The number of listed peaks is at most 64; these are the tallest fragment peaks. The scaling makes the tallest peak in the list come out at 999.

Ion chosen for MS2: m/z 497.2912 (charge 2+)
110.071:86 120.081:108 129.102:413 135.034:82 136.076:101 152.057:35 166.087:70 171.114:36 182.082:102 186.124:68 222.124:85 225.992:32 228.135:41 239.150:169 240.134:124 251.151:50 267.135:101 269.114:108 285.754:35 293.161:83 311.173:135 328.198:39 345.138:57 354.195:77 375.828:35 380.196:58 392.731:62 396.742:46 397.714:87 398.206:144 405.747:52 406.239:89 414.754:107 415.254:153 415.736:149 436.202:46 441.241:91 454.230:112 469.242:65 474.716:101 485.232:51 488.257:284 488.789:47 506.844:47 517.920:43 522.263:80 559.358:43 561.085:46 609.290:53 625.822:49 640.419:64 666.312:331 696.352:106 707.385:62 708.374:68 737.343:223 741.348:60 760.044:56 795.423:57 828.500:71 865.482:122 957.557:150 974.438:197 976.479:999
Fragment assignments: y1 +F = 166.087, y2 +T = 267.135, y5 +PAS = 522.263, y6 +S = 609.290, y8 +KK = 865.482, b6 = 640.419, b8 +ST = 828.500, b8++ = 414.754, b8-H2O++ = 405.747, b8-NH3++ = 406.239, imm. F = 120.081
Top hit: KKKSPASTF
Confidence: highly likely
Chemical formula: C45H76N12O13 | Calculated monoisotopic mass: 992.5655 Da | Explained intensity: 13% | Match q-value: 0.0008 | Protein match: LIM domain-binding protein 1 (LDB1, Q86U70) | Species: Homo sapiens | Precursor neutral mass: 992.568 Da

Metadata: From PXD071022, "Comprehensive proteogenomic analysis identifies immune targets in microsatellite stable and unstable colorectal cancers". The origin of the sample is Homo sapiens. The sample: material: primary tumor tissue (colon); clinical group: colorectal adenocarcinoma; extract: HLA class I peptides (W6/32 immunoprecipitation). Keep in mind that nobody digested this sample with a protease before measuring it. The instrument used was Orbitrap Ascend.